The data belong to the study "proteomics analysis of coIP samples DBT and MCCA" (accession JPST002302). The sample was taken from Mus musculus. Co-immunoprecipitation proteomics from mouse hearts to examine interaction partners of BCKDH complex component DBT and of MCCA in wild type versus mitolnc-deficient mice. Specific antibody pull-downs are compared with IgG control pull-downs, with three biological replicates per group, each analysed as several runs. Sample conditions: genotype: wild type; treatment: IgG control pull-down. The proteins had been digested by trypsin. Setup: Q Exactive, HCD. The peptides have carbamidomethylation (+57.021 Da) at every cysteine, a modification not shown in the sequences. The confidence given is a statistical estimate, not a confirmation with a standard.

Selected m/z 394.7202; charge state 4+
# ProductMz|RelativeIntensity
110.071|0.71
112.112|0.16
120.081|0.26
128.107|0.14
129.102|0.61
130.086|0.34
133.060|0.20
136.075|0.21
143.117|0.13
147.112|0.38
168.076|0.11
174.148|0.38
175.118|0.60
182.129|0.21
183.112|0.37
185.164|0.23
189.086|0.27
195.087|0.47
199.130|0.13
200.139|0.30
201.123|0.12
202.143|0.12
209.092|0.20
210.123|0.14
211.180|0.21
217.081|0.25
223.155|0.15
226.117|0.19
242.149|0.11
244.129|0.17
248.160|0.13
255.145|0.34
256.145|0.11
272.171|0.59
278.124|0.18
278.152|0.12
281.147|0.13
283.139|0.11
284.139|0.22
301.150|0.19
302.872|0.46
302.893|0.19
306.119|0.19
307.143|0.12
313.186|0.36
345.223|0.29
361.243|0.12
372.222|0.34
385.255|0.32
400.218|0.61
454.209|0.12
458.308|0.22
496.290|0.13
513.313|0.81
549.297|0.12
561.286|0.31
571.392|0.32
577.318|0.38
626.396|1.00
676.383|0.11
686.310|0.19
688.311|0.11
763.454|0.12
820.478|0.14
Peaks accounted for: 175.118 (y1 +R), 272.171 (y2 +P), 385.255 (y3 +L), 626.396 (y5 +IQ), 763.454 (y6 +H), 820.478 (y7 +G), 244.129 (b2 +DK), 301.150 (b3 +G), 400.218 (b4 +V), 255.145 (y2-NH3), 496.290 (y4-NH3), 226.117 (b2-H2O), 283.139 (b3-H2O), 372.222 (a4), 110.071 (H immonium)
First choice: DKGVLDQGHIQLPR
Confidence in the match: 0.99
PTMs: none; Elemental formula: C68H114N22O21; Theoretical neutral mass: 1574.8529 Da; Matched intensity: 33%; Bond coverage: 9 of 13; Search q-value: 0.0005; Protein's organism: Mus musculus; Measured neutral mass: 1574.852 Da; Stretches of unproven order: D1-K2, L5-Q7, I10-Q11